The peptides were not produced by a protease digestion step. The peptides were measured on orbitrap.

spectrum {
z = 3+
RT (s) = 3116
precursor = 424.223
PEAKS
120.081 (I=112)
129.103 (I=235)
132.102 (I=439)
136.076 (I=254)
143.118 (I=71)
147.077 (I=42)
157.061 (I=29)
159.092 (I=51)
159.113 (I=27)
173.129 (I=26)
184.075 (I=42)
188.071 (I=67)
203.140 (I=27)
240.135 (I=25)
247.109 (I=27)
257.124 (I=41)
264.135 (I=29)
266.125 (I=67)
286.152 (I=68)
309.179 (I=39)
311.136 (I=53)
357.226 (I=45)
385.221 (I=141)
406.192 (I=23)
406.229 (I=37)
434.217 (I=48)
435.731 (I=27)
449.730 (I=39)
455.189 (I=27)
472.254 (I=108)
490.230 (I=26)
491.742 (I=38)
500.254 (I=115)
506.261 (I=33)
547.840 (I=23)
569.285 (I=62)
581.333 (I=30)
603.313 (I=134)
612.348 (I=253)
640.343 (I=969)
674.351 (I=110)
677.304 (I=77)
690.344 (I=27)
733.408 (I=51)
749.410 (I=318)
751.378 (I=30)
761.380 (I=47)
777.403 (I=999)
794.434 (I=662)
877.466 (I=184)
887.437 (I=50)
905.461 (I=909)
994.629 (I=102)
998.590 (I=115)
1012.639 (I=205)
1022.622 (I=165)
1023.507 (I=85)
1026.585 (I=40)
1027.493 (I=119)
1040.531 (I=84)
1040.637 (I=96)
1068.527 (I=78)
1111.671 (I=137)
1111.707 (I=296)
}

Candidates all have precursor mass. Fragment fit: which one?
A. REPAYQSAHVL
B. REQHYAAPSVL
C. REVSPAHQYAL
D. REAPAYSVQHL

REVSPAHQYAL, labeled C. Matches (b and y ions) = 2 for A, 2 for B, 9 for C and 2 for D.

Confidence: 0.99
Peak labels: 132.102 [y1], 203.140 [y2], 286.152 [b2], 385.221 [b3], 472.254 [b4], 640.343 [b6], 777.403 [b7], 905.461 [b8], 1068.527 [b9], 357.226 [a3], 612.348 [a6], 749.410 [a7], 877.466 [a8], 1040.531 [a9], 266.125 [int. HQ], 434.217 [int. PAHQ], 136.076 [immonium Y]